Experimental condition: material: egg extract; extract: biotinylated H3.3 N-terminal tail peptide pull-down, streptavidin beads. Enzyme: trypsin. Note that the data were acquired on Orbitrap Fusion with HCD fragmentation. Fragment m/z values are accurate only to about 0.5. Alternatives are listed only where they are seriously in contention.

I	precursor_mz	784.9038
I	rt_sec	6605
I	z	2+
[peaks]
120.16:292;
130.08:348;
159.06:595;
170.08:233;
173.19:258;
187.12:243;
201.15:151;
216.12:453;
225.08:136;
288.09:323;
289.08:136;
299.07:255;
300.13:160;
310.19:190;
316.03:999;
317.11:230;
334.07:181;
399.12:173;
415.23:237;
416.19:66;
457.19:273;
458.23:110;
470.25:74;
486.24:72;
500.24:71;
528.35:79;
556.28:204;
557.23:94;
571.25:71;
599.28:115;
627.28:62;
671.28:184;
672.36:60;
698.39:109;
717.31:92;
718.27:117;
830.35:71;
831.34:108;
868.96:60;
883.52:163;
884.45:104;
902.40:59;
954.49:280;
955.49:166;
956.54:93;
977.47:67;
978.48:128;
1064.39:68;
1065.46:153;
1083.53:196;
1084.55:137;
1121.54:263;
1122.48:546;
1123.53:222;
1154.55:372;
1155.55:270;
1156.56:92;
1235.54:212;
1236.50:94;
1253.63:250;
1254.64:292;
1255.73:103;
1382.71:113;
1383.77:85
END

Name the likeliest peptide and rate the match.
{"WEVAEAVLDVFYK": "confident, 99%"}

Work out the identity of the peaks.
310.19 [y2] | 457.19 [y3] | 556.28 [y4] | 671.28 [y5] | 883.52 [y7] | 954.49 [y8] | 1083.53 [y9] | 1154.55 [y10] | 1253.63 [y11] | 627.28 [y11++] | 1382.71 [y12] | 316.03 [b2] | 415.23 [b3] | 486.24 [b4] | 130.08 [y1-NH3] | 288.09 [a2] | 120.16 [Imm-F] | 416.19 [b3 iso1] | 557.23 [y4 iso1] | 672.36 [y5 iso1] | 884.45 [y7 iso1] | 955.49 [y8 iso1] | 1084.55 [y9 iso1] | 1155.55 [y10 iso1] | 1383.77 [y12 iso1]

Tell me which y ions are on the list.
y2, y3, y4, y5, y7, y8, y9, y10, y11 and y12.

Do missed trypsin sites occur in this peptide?
Missed sites: 0.

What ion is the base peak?
m/z: 316.03 | Ion: b2 | Description: the first 2 residues (WE), charge 1+

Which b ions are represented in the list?
b2, b3 and b4.